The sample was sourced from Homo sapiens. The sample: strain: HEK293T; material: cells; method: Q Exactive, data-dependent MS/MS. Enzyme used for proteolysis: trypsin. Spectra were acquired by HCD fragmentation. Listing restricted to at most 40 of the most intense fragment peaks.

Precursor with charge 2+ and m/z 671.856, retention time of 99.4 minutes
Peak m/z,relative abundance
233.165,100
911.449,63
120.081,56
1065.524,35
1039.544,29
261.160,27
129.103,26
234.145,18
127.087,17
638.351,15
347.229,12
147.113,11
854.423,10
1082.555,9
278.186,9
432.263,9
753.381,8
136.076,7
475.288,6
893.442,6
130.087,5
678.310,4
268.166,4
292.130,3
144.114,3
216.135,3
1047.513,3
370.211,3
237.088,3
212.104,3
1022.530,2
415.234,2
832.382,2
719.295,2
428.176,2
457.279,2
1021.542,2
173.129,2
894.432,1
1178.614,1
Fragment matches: y1 +K = 147.11, y2 +S = 234.15, y3 +L = 347.23, y4 +Q = 475.29, y5 +Y = 638.35, y6 +D = 753.38, y7 +T = 854.42, y8 +G = 911.45, y9 +K = 1039.54, b3 +(+43.01)-FIK = 432.26, y1-H2O = 129.10, y1-NH3 = 130.09, y2-H2O = 216.14, y4-H2O = 457.28, y8-H2O = 893.44, y9-H2O = 1021.54, b3-NH3 = 415.23, internal-YQ = 292.13, imm F = 120.08, imm Y = 136.08
Likeliest peptide: (+43.01)-FIKGTDYQLSK
Confidence: 0.95
Mods: carbamylation on the N-terminus | Chemical formula: C61H95N15O19 | Monoisotopic mass: 1341.6929 Da | Cleavages seen: 9 of 10 | Protein: Tyrosine--tRNA ligase, cytoplasmic (YARS1, P54577) | Protein positions: 117-127 | Protein's organism: Homo sapiens | Stretches of unproven order: F1-I2